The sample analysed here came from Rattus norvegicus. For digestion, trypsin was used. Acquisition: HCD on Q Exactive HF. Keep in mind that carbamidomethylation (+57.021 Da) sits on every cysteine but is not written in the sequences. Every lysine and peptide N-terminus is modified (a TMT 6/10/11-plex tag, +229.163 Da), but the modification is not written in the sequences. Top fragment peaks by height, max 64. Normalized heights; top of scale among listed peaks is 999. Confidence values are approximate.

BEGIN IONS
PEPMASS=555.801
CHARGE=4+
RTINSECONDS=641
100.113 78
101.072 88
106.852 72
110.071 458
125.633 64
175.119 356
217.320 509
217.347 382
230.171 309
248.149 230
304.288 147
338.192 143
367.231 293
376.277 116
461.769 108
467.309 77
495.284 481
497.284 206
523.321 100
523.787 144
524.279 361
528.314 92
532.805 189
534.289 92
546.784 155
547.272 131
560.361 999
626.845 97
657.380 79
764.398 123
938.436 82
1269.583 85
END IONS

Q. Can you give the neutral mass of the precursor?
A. 2219.175 Da, the result of (m/z minus 1.00728) times 4.

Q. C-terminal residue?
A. That is lysine (K).

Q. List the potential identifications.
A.
* HQPTSTSSTAAGPAHPSK 99%

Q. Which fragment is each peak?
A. 101.072 imm Q, 110.071 imm H, 230.171 intact tag, 248.149 b2^2, 338.192 b4-H2O^2, 367.231 b1, 376.277 y1, 461.769 y7^2, 495.284 b2, 497.284 y8^2, 532.805 y9^2, 560.361 y3, 626.845 y11^2, 764.398 y14^2

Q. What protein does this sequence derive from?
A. E1A-binding protein p400 (Ep400, A0A0G2JU09), residues 1535 to 1552.

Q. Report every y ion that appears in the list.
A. y1, y3, y7, y8, y9, y11 and y14.